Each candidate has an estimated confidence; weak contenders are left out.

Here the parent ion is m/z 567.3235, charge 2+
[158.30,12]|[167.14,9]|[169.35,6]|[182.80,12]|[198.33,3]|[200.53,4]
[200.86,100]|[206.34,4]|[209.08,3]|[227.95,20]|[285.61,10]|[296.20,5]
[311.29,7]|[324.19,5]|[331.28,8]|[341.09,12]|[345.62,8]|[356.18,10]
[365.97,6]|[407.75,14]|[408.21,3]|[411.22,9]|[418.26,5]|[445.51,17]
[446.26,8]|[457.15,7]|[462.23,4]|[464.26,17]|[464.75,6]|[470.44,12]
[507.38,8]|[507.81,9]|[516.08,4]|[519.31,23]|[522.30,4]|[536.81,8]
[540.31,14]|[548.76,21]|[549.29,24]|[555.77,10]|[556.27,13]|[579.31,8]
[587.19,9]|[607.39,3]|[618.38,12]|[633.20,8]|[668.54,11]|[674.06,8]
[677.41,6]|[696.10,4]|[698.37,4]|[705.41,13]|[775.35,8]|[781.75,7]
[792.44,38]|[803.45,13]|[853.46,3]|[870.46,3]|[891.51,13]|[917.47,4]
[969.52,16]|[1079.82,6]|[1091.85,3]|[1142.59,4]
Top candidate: ELVSSVTTAVK
Confidence: 0.99
Calculated monoisotopic mass: 1132.6340 Da; Matched intensity: 22%; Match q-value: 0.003; Source protein: protein-tyrosine-phosphatase (A0A8R1WPE9); Protein positions: 101-111; Taxon: Bombyx mori; Observed mass: 1132.632 Da
Labelled peaks: b3-H2O at 324.19; b4-H2O at 411.22; y4 at 418.26; y9^2 at 446.26; y5 at 519.31; y6 at 618.38; b7-H2O at 698.37; y7 at 705.41; y8 at 792.44; b9-H2O at 870.46; y9 at 891.51; b10-H2O at 969.52

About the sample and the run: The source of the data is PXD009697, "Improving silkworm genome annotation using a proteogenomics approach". Species of origin: Bombyx mori. enzyme=trypsin. Instrument for these spectra: LTQ Orbitrap.